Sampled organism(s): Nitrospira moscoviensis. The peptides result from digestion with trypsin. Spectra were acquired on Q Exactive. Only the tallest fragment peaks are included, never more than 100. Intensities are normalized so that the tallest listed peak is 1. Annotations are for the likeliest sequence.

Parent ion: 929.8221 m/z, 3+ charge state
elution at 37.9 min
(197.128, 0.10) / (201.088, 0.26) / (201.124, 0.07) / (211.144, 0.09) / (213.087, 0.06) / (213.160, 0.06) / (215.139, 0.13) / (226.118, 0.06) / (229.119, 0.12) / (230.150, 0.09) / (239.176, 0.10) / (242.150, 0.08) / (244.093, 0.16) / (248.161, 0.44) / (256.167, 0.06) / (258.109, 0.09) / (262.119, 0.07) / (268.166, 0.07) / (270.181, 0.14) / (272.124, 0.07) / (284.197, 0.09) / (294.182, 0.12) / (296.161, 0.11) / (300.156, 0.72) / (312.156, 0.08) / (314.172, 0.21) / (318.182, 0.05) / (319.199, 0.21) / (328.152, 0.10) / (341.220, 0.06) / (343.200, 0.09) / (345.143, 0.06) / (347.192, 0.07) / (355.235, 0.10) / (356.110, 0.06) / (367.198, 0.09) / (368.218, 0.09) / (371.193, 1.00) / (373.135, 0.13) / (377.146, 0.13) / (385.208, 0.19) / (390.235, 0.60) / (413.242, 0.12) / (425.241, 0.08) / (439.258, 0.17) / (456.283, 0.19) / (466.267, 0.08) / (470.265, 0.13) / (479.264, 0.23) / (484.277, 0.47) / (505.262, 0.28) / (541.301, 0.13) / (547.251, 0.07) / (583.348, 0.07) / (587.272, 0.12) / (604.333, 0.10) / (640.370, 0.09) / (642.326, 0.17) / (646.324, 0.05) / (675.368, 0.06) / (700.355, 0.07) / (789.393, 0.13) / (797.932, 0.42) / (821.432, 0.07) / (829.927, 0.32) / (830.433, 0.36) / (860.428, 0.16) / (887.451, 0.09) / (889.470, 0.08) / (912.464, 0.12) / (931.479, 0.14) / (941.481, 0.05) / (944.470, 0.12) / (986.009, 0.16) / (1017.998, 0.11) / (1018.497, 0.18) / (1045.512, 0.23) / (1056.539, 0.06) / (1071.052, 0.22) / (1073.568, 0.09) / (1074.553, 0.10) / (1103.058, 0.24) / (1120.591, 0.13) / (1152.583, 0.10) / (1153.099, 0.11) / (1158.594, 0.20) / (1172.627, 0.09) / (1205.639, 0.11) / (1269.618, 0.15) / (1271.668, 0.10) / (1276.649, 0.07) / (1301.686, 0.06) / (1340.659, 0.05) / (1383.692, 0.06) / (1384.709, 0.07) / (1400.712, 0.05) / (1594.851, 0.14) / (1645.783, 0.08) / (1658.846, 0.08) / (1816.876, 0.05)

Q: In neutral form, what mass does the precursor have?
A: A neutral mass of 2786.444 Da follows from (m/z − 1.00728) × 3.

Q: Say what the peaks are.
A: y2 248.16, y3 319.20, y4 390.24, y5 505.26, y6 604.33, y7 675.37, y10 1073.57, y11 1172.63, y12 1301.69, y15 1658.85, y15^2 829.93, y16^2 887.45, y17^2 944.47, y18^2 1018.00, y19^2 1074.55, y20^2 1103.06, y21^2 1152.58, b3 300.16, b4 371.19, b5 484.28, b6 583.35, b7 640.37, y2-18 230.15, y10-17 1056.54, y15-64 1594.85, y15-64^2 797.93, y15-17^2 821.43, y17-64^2 912.46, y18-64^2 986.01, y20-64^2 1071.05, y21-64^2 1120.59, b5-18 466.27, a4 343.20, a5 456.28, int. DAA 258.11, int. LVG 270.18, int. ALV 284.20, int. EAL-18 296.16, int. EAL 314.17, int. GLF 318.18, int. ALVG 341.22, int. FND 377.15, int. VEAL 413.24, y15^2 13C 830.43, y18^2 13C 1018.50

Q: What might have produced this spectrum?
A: AVEALVGLFNDPIM[Oxidation]EVRNQAVDAATK
Probability correct: 0.98

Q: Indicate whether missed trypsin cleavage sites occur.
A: Yes: after R17 (1 in all).

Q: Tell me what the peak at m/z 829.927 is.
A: Identity of m/z 829.927: y15^2 - the last 15 residues (PIMEVRNQAVDAATK), charge 2+.

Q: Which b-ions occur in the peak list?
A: b3, b4, b5, b6 and b7.